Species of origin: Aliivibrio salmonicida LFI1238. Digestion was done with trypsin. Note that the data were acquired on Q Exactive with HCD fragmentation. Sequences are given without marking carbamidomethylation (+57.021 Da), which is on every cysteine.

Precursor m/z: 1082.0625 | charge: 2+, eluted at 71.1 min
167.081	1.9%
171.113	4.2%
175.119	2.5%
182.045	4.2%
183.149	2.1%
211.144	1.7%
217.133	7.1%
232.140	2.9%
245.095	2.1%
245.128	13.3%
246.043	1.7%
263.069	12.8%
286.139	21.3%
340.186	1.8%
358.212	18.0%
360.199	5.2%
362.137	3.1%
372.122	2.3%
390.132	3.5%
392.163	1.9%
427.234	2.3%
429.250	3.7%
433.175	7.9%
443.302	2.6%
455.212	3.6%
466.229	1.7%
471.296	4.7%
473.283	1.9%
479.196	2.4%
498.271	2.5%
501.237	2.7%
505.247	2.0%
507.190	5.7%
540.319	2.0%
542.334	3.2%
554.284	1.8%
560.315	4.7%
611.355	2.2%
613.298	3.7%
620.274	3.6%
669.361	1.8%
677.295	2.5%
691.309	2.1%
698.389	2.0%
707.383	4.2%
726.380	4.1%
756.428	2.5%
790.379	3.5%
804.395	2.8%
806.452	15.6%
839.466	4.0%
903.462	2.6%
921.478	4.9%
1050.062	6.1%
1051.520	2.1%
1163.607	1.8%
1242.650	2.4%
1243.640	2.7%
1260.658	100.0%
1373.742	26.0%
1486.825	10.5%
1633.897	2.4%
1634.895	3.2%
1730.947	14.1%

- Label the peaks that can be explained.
  y1+ +R at 175.119, y2+ +G at 232.140, y3+ +Q at 360.199, y4+ +I at 473.283, y5+ +S at 560.315, y6+ +F at 707.383, y7+ +V at 806.452, y8+ +D at 921.478, y10+ +IE at 1163.607, y11+ +P at 1260.658, y12+ +L at 1373.742, y13+ +L at 1486.825, y14+ +F at 1633.897, y15+ +P at 1730.947, b2+ +AV at 171.113, b3+ +D at 286.139, b4+ +M(ox) at 433.175, b6+ +PF at 677.295, b7+ +L at 790.379, b8+ +L at 903.462, b11+ +PIE at 1242.650, y11-NH3+ at 1243.640, b5-CH4SO+ at 466.229, b6-CH4SO+ at 613.298, b7-CH4SO+ at 726.380, b8-CH4SO+ at 839.466, p-CH4SO++ at 1050.062, int. LP-CO at 183.149, int. LP at 211.144, int. PF-CO at 217.133, int. M(ox)P at 245.095, int. PF at 245.128, int. DM(ox) at 263.069, int. PIE at 340.186, int. PFL at 358.212, int. VDM(ox) at 362.137, int. M(ox)PF at 392.163, int. PIED at 455.212, int. PFLL at 471.296, int. M(ox)PFL at 505.247, int. DM(ox)PF at 507.190, int. PIEDV at 554.284, y14+ isotope at 1634.895

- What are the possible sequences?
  {"AVDM(ox)PFLLPIEDVFSIQGR": "99%"}

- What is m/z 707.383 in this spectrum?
  Identity of m/z 707.383: y6+ - the last 6 residues (FSIQGR), charge 1+.

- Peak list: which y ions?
  y1, y2, y3, y4, y5, y6, y7, y8, y10, y11, y12, y13, y14 and y15.

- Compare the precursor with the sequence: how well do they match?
  Calculated m/z 1082.0614 implies an error of +1.0 ppm.

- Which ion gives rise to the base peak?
  Identity of m/z 1260.658: y11+ - the last 11 residues (PIEDVFSIQGR), charge 1+.